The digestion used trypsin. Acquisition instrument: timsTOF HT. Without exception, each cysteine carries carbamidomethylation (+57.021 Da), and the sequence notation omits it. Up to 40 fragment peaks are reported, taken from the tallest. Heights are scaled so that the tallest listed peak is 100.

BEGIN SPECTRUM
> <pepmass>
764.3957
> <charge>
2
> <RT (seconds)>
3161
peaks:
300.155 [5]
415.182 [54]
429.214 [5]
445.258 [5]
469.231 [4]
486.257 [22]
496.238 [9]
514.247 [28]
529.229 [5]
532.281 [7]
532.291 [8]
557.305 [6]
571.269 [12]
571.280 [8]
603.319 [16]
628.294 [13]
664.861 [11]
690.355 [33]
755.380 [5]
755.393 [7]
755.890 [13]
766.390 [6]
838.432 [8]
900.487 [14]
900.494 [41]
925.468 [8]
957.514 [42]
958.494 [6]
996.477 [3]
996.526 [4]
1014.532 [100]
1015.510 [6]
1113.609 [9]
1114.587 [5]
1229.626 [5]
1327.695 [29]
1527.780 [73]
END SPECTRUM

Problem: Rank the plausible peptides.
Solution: AEVDVGGPLSASGNVR
How sure: 0.99
Alternatives: -

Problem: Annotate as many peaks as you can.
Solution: 445.258 (y4), 532.281 (y5 +S), 603.319 (y6 +A), 690.355 (y7 +S), 900.487 (y9 +PL), 957.514 (y10 +G), 1014.532 (y11 +G), 1113.609 (y12 +V), 557.305 (y12(2+)), 1327.695 (y14 +VD), 300.155 (b3 +AEV), 415.182 (b4 +D), 514.247 (b5 +V), 571.269 (b6 +G), 628.294 (b7 +G), 838.432 (b9 +PL), 925.468 (b10 +S), 996.526 (y11-18), 496.238 (b5-18), 486.257 (a5), 755.380 (prec-18(2+)), 755.890 (prec-17(2+)), 1527.780 (prec)

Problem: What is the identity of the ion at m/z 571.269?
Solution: Identity of m/z 571.269: b6 - the first 6 residues (AEVDVG), charge 1+.

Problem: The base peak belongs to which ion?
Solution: Ion y11 is the peak at m/z 1014.532: the last 11 residues (GGPLSASGNVR), charge 1+.

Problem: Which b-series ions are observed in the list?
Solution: b3, b4, b5, b6, b7, b9 and b10.

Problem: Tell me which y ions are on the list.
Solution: y4, y5, y6, y7, y9, y10, y11, y12 and y14.